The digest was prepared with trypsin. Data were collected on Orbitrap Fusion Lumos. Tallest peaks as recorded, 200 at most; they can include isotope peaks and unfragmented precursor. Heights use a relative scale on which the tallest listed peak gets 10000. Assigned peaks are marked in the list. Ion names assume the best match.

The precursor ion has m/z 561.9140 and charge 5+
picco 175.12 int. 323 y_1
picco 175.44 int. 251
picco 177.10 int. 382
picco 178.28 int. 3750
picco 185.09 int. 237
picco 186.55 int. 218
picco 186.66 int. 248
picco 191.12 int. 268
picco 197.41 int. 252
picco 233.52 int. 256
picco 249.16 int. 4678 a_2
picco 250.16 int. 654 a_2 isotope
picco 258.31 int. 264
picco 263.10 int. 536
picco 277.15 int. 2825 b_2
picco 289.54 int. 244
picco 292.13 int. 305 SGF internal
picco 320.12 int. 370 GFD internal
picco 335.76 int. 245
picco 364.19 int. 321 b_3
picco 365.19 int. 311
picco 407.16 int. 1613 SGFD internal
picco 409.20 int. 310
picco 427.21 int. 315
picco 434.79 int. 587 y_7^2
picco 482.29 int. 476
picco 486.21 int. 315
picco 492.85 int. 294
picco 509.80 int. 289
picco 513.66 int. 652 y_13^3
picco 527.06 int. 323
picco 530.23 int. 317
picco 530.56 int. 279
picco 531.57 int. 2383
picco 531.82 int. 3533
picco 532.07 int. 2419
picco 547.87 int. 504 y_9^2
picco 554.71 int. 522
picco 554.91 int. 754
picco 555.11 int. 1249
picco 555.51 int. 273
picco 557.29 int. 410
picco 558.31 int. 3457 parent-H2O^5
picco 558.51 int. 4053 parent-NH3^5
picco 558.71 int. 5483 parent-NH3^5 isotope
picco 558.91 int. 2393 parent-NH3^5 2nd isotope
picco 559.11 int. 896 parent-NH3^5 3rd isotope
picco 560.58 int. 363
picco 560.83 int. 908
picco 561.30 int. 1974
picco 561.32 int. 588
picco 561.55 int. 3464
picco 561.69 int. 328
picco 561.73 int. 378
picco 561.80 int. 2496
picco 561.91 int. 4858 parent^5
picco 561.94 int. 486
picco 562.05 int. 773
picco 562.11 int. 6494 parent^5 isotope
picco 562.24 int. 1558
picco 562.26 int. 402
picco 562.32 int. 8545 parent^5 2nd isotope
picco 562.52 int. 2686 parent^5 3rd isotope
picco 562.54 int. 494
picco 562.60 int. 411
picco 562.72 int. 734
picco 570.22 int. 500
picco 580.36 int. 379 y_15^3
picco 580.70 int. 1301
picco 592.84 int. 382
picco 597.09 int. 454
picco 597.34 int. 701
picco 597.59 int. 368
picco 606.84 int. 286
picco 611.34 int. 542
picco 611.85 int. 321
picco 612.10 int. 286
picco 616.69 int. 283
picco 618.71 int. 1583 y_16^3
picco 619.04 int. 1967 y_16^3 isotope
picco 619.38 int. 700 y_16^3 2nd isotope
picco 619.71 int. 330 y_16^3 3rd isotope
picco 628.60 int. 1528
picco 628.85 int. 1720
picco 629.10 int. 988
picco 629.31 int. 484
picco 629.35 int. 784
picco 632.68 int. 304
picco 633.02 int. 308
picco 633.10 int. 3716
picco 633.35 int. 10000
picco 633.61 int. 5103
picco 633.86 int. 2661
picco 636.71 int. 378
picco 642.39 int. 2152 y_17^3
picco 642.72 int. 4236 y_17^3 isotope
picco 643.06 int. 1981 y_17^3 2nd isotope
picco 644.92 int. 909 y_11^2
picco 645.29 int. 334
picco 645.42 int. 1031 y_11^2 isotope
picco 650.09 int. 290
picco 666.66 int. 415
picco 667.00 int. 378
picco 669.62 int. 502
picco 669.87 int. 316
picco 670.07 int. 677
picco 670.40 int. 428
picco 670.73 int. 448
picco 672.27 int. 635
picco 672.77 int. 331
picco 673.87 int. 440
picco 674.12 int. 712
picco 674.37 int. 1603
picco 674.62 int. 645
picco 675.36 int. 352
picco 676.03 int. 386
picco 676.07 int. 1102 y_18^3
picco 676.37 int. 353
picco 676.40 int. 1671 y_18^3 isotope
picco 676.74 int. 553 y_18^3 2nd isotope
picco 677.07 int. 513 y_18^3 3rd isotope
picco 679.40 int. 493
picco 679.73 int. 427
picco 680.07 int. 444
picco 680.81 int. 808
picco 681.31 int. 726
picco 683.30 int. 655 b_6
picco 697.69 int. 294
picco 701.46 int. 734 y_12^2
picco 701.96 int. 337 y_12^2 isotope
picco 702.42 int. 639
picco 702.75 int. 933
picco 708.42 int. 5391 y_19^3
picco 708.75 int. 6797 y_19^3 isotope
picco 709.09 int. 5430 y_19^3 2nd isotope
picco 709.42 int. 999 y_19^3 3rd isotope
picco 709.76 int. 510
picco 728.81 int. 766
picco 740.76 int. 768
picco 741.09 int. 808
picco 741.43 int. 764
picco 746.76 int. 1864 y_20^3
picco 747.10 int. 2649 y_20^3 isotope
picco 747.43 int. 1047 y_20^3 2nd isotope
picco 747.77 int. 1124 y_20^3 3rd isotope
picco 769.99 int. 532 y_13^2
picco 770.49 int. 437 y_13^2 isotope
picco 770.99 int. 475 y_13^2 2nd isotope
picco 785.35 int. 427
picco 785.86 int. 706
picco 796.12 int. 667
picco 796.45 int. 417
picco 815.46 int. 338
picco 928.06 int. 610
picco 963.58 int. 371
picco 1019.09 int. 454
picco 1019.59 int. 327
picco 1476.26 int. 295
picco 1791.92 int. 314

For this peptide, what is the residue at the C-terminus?
Arginine (R).

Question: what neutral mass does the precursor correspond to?
From (m/z − 1.00728) × 5 we get 2804.534 Da.

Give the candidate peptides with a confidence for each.
LYSGFDPTADSLHIGHLLPILTLRR
Probability correct: 99%

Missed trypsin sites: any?
Yes; the enzyme missed 1, after R24.